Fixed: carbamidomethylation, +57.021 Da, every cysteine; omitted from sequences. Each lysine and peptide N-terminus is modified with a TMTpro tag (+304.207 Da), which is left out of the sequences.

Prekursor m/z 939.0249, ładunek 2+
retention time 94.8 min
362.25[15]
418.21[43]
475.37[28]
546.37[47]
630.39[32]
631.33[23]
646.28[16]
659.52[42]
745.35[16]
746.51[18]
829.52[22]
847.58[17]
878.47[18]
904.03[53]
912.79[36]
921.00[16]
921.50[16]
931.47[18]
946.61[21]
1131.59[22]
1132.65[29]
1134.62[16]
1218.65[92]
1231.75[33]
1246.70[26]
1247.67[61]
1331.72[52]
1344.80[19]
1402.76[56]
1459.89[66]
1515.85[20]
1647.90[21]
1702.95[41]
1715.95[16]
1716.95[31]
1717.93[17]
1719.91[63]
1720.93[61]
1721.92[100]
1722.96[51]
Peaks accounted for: 418.21: y(3) +QDR, 646.28: y(5) +LD, 745.35: y(6) +V, 931.47: y(7) +W, 1131.59: y(9) +TV, 1218.65: y(10) +S, 1331.72: y(11) +I, 1402.76: y(12) +A, 1515.85: y(13) +L, 362.25: b(1) +G, 475.37: b(2) +L, 546.37: b(3) +A, 659.52: b(4) +I, 746.51: b(5) +S, 847.58: b(6) +T, 946.61: b(7) +V, 1132.65: b(8) +W, 1231.75: b(9) +V, 1344.80: b(10) +L, 1459.89: b(11) +D, 1702.95: b(13) +QD, 829.52: b(6)-H2O
Ranking:
#1 GLAISTVWVLDQDR	firm, 99%
Formula: C78[13C]7H138N20[15N]2O25
Theoretical neutral mass: 1876.0379 Da
Share of listed intensity explained: 53%
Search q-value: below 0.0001
Observed mass: 1876.035 Da
Residues the ladder does not order: Q12-D13

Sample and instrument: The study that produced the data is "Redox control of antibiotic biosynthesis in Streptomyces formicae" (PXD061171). Organism of origin: Streptomyces formicae. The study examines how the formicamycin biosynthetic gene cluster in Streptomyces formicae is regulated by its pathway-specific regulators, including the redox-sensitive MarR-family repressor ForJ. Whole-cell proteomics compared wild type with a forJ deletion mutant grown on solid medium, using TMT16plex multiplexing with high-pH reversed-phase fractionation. Sample details: material: whole-cell biomass; medium: SFM agar; time: 5 days growth. The protease used was trypsin. Run on Orbitrap Eclipse, fragmented with CID. Expect fragment mass errors of up to 0.5 m/z.